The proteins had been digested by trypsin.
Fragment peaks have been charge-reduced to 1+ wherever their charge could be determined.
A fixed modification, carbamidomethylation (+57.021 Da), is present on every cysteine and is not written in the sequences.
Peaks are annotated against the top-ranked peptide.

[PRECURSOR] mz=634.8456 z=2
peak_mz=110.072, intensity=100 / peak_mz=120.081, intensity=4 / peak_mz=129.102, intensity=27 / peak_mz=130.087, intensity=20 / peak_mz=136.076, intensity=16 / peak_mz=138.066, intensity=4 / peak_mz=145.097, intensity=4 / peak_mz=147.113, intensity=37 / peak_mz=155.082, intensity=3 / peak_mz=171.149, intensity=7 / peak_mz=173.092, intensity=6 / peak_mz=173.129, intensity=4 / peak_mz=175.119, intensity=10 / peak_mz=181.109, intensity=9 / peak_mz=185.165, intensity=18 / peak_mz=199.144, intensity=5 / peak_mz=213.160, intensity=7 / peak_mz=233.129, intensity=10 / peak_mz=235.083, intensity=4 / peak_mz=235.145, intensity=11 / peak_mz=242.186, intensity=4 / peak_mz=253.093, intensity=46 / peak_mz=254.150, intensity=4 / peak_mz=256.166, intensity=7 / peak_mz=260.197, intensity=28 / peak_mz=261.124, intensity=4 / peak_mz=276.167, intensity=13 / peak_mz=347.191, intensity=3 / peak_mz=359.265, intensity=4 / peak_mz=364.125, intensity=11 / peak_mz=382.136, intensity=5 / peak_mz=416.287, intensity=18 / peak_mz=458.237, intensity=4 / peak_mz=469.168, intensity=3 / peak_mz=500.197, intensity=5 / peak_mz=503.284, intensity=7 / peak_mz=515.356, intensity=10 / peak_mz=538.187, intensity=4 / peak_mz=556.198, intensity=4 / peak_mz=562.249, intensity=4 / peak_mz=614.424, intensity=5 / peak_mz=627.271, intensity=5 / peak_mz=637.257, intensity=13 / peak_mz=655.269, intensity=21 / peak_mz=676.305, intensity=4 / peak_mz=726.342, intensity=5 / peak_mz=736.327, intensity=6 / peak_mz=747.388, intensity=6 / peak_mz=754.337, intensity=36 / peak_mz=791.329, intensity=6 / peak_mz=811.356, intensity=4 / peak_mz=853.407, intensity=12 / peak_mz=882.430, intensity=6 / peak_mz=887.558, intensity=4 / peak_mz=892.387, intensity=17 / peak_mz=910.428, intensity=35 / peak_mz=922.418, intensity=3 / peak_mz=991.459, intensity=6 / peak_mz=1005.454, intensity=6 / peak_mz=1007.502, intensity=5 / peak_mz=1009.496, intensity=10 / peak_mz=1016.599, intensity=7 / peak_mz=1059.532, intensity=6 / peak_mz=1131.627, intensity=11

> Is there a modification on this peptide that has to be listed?
The answer is no.

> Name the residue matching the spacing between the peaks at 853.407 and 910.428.
The spacing of 57.021 matches glycine (G), whose residue mass is 57.021.

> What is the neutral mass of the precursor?
That works out to 1267.677 Da: (m/z − 1.00728) × 2.

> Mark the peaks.
147.113	y1 +K
260.197	y2 +I
359.265	y3 +V
416.287	y4 +G
515.356	y5 +V
614.424	y6 +V
887.558	y9 +SSV
1016.599	y10 +E
1131.627	y11 +D
253.093	b2 +HD
382.136	b3 +E
469.168	b4 +S
556.198	b5 +S
655.269	b6 +V
754.337	b7 +V
853.407	b8 +V
910.428	b9 +G
1009.496	b10 +V
129.102	y1-H2O
130.087	y1-NH3
242.186	y2-H2O
235.083	b2-H2O
364.125	b3-H2O
538.187	b5-H2O
637.257	b6-H2O
736.327	b7-H2O
627.271	a6
726.342	a7
882.430	a9
171.149	int(VV-CO)
185.165	int(VI-CO)
199.144	int(VV)
213.160	int(VI)
256.166	int(VVG)
110.072	imm H

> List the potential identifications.
HDESSVVVGVIK
ID confidence: 99%
Could also be: nothing close

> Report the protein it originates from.
Nuclear pore complex protein Nup153 (SFRICE_001877, A0A2H1V5M3, Spodoptera frugiperda), residues 490 to 501 (other genes whose proteins hold it: 1).

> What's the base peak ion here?
Assignment for m/z 110.072: imm H, i.e. the immonium ion of histidine.

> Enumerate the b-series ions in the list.
b2, b3, b4, b5, b6, b7, b8, b9 and b10.

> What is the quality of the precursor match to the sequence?
The calculated m/z is 634.8459, so the error is -0.4 ppm.